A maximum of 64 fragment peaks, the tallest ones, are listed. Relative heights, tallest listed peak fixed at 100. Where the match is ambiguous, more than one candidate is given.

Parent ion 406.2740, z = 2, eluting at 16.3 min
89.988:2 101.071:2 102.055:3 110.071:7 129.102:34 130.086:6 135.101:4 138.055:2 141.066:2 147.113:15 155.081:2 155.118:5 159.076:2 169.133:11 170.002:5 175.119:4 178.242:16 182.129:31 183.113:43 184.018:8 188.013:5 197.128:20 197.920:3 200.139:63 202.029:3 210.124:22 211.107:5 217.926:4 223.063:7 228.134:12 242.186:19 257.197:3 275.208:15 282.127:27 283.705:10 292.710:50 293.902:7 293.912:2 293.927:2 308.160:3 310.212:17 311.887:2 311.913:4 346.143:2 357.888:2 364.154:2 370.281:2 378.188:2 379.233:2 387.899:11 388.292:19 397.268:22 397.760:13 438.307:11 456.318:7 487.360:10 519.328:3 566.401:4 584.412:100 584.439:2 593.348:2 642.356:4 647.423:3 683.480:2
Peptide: QVPVLKK (0.99)
Chemical formula: C38H70N10O9
Theoretical neutral mass: 810.5327 Da
Precursor mass error: +0.9 ppm
Precursor neutral mass: 810.533 Da
Labelled peaks: 101.071 = a1, 129.102 = y1-H2O, 130.086 = y1-NH3, 147.113 = y1, 169.133 = internal VP-CO, 197.128 = internal VP, 200.139 = a2, 210.124 = b2-H2O, 211.107 = b2-NH3, 228.134 = b2, 242.186 = internal LK, 257.197 = y2-H2O, 275.208 = y2, 292.710 = y5++, 308.160 = b3-NH3, 310.212 = internal PVL, 370.281 = y3-H2O, 388.292 = y3, 397.268 = p-H2O++, 397.760 = p-NH3++, 438.307 = internal PVLK, 487.360 = y4, 519.328 = b5-H2O, 584.412 = y5, 647.423 = b6-H2O, 683.480 = y6

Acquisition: This sample is of Homo sapiens origin. Sample conditions: material: post mortem brain cortex. The digest was prepared with trypsin. MS instrument: Orbitrap Fusion Lumos | fragmentation: HCD.